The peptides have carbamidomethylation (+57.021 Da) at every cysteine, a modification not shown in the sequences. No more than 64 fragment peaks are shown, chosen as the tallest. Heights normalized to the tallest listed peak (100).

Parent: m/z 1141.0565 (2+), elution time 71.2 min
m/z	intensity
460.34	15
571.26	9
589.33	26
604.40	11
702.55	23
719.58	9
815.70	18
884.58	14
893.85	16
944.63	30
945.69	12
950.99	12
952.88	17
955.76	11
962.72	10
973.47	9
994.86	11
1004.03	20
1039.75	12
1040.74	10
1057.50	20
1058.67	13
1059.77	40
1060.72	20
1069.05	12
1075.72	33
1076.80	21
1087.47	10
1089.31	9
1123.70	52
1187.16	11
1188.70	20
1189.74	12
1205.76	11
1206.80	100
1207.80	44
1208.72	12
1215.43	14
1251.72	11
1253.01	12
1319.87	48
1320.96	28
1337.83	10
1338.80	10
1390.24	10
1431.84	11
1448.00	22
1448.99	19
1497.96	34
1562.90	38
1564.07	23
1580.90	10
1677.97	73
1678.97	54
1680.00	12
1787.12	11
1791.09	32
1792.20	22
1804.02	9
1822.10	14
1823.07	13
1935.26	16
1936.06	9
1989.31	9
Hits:
1. FQSQIDDQIFDELLELAEK: secure
Monoisotopic mass: 2280.1162 Da; Intensity explained: 64%; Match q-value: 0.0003; Neutral mass: 2280.098 Da; Cleavage: one end was not made by the enzyme; Residues whose order the peaks leave open: F1-Q4, L16-K19
Interpreted peaks: y4 = 460.34, y5 = 589.33, b5 = 604.40, y6 = 702.55, b6 = 719.58, y7 = 815.70, y8 = 944.63, y8 isotope = 945.69, b8 = 962.72, y9 = 1059.77, y9 isotope = 1060.72, b9 = 1075.72, b9 isotope = 1076.80, b10-NH3 = 1205.76, y10 = 1206.80, y10 isotope = 1207.80, y11 = 1319.87, y11 isotope = 1320.96, b11 = 1337.83, b11 isotope = 1338.80, y12 = 1448.00, y12 isotope = 1448.99, y13 = 1562.90, y13 isotope = 1564.07, y14 = 1677.97, y14 isotope = 1678.97, y15 = 1791.09, y15 isotope = 1792.20, b15-H2O = 1804.02, b15 = 1822.10, b15 isotope = 1823.07

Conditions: Organism: Bacillus subtilis subsp. subtilis str. 168. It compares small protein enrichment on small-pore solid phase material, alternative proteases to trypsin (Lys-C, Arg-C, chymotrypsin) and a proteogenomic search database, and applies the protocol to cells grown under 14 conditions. Sample details: strain: 168 trp+; material: cells (intracellular proteins); extract: Arg-C digest; method: LTQ Orbitrap Elite, CID. Protease for the digest: trypsin. Spectra were acquired by CID fragmentation. Low-resolution MS/MS; allow 0.5 m/z on fragment masses.